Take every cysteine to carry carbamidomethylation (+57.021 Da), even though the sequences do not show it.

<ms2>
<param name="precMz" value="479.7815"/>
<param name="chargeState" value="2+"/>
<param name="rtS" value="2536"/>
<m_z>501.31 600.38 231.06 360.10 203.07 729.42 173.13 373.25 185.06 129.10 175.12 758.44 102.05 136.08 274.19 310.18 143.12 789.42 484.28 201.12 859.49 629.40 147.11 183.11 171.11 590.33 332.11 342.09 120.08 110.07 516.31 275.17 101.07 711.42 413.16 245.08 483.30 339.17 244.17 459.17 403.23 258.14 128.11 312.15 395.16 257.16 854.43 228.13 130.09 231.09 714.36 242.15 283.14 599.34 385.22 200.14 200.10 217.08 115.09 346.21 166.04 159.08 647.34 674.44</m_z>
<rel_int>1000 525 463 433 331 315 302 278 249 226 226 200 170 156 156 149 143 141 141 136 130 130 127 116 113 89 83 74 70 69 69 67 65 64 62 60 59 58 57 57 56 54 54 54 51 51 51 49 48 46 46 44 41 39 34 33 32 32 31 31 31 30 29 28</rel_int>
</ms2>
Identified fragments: 101.07 is Imm-Q | 102.05 is Imm-E | 129.10 is y1-H2O | 130.09 is y1-NH3 | 147.11 is y1 | 173.13 is a2 | 183.11 is b2-H2O | 201.12 is b2 | 257.16 is y2-H2O | 258.14 is y2-NH3 | 275.17 is y2 | 312.15 is b3-H2O | 385.22 is y3-H2O | 403.23 is y3 | 516.31 is y4 | 629.40 is y5 | 758.44 is y6 | 859.49 is y7
Best candidate: VTELLQQK, very high, 99%
Formula: C42H75N11O14
Calculated mass: 957.5495 Da
Precursor mass error: -1.1 ppm
Backbone bonds with an ion: 7 of 7
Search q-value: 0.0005
Measured neutral mass: 957.548 Da
Order not fixed by the main ion series: none
Further peaks fit a co-eluting peptide: DDEVQVVR (2+), giving 175.12 is y1 | 231.06 is b2 | 274.19 is y2 | 360.10 is b3 | 373.25 is y3 | 459.17 is b4 | 501.31 is y4 | 600.38 is y5 | 729.42 is y6

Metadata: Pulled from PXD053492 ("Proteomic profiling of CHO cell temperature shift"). The sample derives from Cricetulus griseus. Sample conditions: strain: CHO-K1 (monoclonal antibody producing); material: cells; medium: SFM-II; treatment: 37 °C (no shift). Digestion enzyme: trypsin. The measurements used Orbitrap Eclipse as the mass spectrometer and HCD for fragmentation.